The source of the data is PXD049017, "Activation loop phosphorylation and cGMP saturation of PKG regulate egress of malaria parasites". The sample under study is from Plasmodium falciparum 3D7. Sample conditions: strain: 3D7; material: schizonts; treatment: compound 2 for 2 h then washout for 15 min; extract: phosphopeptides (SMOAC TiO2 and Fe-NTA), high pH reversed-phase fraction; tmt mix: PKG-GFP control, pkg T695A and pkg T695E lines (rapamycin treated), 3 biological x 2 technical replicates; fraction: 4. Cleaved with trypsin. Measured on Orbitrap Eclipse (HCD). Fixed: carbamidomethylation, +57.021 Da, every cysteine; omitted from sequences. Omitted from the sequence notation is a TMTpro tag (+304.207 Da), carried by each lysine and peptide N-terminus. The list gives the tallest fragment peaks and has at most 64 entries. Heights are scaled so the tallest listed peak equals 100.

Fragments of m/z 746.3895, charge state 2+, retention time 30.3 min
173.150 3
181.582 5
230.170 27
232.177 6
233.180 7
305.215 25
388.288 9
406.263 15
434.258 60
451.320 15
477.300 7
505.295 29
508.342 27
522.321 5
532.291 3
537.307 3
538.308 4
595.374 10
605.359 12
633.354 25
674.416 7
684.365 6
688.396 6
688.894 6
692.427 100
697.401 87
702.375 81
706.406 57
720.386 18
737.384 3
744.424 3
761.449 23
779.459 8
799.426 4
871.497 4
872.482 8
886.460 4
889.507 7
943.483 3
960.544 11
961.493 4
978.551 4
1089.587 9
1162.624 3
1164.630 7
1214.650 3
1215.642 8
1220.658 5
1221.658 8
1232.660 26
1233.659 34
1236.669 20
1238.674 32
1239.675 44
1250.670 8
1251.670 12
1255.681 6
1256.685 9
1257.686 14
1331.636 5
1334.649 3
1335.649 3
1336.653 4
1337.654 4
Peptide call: EAQS(+79.97)PSGK
P(correct): 99%
Next best: nothing close
Modifications: phosphorylation on S4
Molecular formula: C48[13C]14H105N12[15N]4O23P
Theoretical neutral mass: 1490.7627 Da
Mass error: +1.2 ppm
Matched intensity: 54%
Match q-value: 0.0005
From protein: Regulator of chromosome condensation, putative (PF3D7_0711500, C0H4M6)
Location: 655-662
Order taken from the database: none
Explained peaks:
305.22: intact tag
406.26: a1
434.26: b1
451.32: y1
477.30: a2
505.30: b2
508.34: y2
595.37: y3
605.36: a3
633.35: b3
674.42: y4-H2O
692.43: y4
697.40: precursor-H3PO4++
702.38: b4-H3PO4
737.38: precursor-H2O++
761.45: y5-H3PO4
799.43: b5-H3PO4
886.46: b6-H3PO4
889.51: y6-H3PO4
943.48: b7-H3PO4
960.54: y7-H3PO4